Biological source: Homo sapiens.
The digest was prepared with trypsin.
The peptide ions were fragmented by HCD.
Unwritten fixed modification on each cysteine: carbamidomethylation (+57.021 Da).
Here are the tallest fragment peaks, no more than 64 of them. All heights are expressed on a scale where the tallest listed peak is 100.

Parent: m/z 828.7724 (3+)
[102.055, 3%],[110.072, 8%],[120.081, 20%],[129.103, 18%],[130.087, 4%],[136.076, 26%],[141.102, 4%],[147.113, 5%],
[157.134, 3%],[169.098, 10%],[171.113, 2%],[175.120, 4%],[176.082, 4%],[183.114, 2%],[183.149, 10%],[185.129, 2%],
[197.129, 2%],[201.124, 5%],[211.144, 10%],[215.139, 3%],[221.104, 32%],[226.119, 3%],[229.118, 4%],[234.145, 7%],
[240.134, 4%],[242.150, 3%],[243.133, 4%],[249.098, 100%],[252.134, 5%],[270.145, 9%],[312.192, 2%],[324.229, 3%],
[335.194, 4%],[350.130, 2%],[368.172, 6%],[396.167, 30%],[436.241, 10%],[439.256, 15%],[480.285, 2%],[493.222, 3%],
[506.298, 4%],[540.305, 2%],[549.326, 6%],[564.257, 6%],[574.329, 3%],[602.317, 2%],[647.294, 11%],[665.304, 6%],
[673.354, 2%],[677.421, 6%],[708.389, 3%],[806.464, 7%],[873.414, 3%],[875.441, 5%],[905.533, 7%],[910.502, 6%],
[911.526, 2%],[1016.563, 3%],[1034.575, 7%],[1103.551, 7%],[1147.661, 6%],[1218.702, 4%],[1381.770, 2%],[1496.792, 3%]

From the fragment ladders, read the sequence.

The uncharged mass of the precursor at m/z 828.7724 (3+) is 2483.295 Da.

Here is the y series, read from the C-terminus and starting from water plus a proton (19.018):
y1 147.113: +128.095 = K
y2 234.145: +87.032 = S
y3 335.194: +101.049 = T
y4 436.241: +101.047 = T
y5 549.326: +113.085 = L/I
y6 677.421: +128.095 = K
y7 806.464: +129.043 = E
y8 905.533: +99.069 = V
y9 1034.575: +129.042 = E
y10 1147.661: +113.086 = L/I
y11 1218.702: +71.041 = A
y12 1381.770: +163.068 = Y
y13 1496.792: +115.022 = D
The whole peptide (MH+) lies 987.51 above the last y ion, matching a gap of unknown composition

b series read N-terminus first; origin at a proton (1.007):
b2 249.098: +248.091 = possibly M(+15.99) + T (order not shown)
b3 396.167: +147.069 = F
b4 493.222: +97.055 = P
b5 564.257: +71.035 = A
b6 665.304: +101.047 = T
b8 875.441: +210.137 = possibly L/I + P (order not shown)
b10 1103.551: +228.110 = possibly D + L/I, or E + V, or M + P (order not shown)

Between the cleavages of b 875.441 and y 1496.792, by the precursor mass: 113.08 = L/I

Together the steps give (248.091 Da)FPAT(210.137 Da)LDYALEVEKLTTSK, with each open stretch written as its mass. Leu and Ile weigh the same, so both are written L.

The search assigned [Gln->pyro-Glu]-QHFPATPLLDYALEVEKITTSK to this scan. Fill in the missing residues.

248.091 = [Gln->pyro-Glu]-QH (calculated 248.091)
210.137 = PL (calculated 210.137)
Its calculated mass is 2483.295 Da, and the precursor gives 2483.295.

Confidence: very strong, 99%
What each peak is:
102.06,Imm-E
110.07,Imm-H
120.08,Imm-F
129.10,y1-H2O
130.09,y1-NH3
136.08,Imm-Y
141.10,PA-CO internal
147.11,y1
157.13,AL-CO internal
169.10,PA internal
183.15,PL-CO internal
185.13,AL internal
197.13,IT-H2O internal
201.12,LD-CO internal
211.14,PL internal
215.14,IT internal
221.10,a2
229.12,LD internal
234.15,y2
243.13,LE internal
249.10,b2
252.13,PAT-H2O internal
270.15,PAT internal
312.19,TPL internal
324.23,PLL internal
335.19,y3
368.17,a3
396.17,b3
436.24,y4
439.26,PLLD internal
480.29,PATPL internal
493.22,b4
549.33,y5
564.26,b5
574.33,y10++
602.32,PLLDY internal
647.29,b6-H2O
665.30,b6
673.35,PLLDYA internal
677.42,y6
806.46,y7
875.44,b8
905.53,y8
910.50,y16++
1016.56,y9-H2O
1034.58,y9
1103.55,b10
1147.66,y10
1218.70,y11
1381.77,y12
1496.79,y13